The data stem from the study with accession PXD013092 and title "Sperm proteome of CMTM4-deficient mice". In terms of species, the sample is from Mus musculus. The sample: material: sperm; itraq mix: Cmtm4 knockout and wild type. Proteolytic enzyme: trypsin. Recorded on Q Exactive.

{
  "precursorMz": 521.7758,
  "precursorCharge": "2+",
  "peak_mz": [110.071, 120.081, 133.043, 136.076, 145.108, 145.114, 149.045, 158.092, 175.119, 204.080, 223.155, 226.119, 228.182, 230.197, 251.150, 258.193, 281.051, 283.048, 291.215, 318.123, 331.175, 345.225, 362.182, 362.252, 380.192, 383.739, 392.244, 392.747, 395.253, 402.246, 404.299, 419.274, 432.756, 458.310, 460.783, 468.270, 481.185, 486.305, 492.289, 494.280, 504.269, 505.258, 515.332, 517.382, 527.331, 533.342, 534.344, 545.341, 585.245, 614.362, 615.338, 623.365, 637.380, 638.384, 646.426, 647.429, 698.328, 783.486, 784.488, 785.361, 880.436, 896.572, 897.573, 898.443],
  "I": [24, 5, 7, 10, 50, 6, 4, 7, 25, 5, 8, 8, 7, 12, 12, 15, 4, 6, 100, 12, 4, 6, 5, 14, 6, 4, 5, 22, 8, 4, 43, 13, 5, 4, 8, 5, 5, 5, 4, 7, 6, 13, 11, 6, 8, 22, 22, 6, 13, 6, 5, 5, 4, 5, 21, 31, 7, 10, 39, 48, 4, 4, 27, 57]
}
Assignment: [iTRAQ4plex]-LSISYC[Carbamidomethyl]R
Probability: 99%
Calculated monoisotopic mass: 1041.5399 Da
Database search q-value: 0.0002
Protein: Large ribosomal subunit protein mL62 (Mrpl58, Q8R035)
Position in protein: 77-83
Order not fixed by the main ion series: Y5-C6
Matched peaks:
175.12,y1
585.25,y4
698.33,y5
785.36,y6
258.19,b1
345.23,b2
458.31,b3
545.34,b4
158.09,y1-NH3
318.12,y2-NH3
481.19,y3-NH3
527.33,b4-H2O
230.20,a1
133.04,imm. C(cam)
136.08,imm. Y
145.11,cleaved tag